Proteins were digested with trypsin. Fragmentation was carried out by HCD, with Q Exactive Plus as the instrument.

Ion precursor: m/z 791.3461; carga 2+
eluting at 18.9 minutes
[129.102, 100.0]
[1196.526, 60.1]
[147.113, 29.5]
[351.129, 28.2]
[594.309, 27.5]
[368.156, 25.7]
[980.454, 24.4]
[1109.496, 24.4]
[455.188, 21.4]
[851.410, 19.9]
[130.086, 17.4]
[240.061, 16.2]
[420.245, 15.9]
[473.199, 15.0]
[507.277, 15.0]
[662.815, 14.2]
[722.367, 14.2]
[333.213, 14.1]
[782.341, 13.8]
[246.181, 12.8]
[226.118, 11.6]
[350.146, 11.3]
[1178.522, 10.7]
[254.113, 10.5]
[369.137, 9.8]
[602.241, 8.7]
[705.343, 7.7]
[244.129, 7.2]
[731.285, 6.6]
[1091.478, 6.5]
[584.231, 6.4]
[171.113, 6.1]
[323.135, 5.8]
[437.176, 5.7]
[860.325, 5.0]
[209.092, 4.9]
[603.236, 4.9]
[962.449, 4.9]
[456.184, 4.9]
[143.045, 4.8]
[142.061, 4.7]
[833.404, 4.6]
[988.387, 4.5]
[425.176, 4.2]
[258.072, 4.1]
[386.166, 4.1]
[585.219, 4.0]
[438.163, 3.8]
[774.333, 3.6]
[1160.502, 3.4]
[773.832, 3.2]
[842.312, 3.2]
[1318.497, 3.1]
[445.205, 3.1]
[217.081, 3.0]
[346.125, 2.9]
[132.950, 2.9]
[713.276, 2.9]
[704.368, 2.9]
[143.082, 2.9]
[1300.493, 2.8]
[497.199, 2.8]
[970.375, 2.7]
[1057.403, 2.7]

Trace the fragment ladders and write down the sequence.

The precursor at m/z 791.3461, charge 2+, has a neutral mass of 1580.678 Da.

y-ion ladder, read starting at the C-terminus, from H2O plus a proton (19.018):
y1 147.113: +128.095 = K
y2 246.181: +99.068 = V
y3 333.213: +87.032 = S
y4 420.245: +87.032 = S
y5 507.277: +87.032 = S
y6 594.309: +87.032 = S
y7 722.367: +128.058 = Q
y8 851.410: +129.043 = E
y9 980.454: +129.044 = E
y10 1109.496: +129.042 = E
y11 1196.526: +87.030 = S
Last y ion to whole peptide (MH+): 385.16 = unidentified residues

The b series is read from the N-terminus and starts from a proton (1.007):
b1 143.045: +142.038 = N with the terminal +27.99
b2 258.072: +115.027 = D
b3 386.166: +128.094 = K
b4 473.199: +87.033 = S
b5 602.241: +129.042 = E
b6 731.285: +129.044 = E
b7 860.325: +129.040 = E
b8 988.387: +128.062 = Q

The assignment is (+27.99)-NDKSEEEQSSSSVK, and calculation gives its mass as 1580.680 Da.

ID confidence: 0.90
Assignments:
y1-H2O 129.10
y1-NH3 130.09
b1 143.05
y1 147.11
internal SE 217.08
b2-H2O 240.06
internal DK 244.13
y2 246.18
b2 258.07
y3 333.21
internal SEE 346.13
b3-H2O 368.16
b3-NH3 369.14
b3 386.17
y4 420.25
a4 445.21
b4-H2O 455.19
b4 473.20
y5 507.28
b5-H2O 584.23
b5-NH3 585.22
y6 594.31
b5 602.24
y12++ 662.82
y7-NH3 705.34
b6-H2O 713.28
y7 722.37
b6 731.29
precursor-H2O++ 782.34
y8-H2O 833.40
b7-H2O 842.31
y8 851.41
b7 860.33
y9-H2O 962.45
b8-H2O 970.38
y9 980.45
b8 988.39
b9-H2O 1057.40
y10-H2O 1091.48
y10 1109.50
y11-H2O 1178.52
y11 1196.53
b12-H2O 1318.50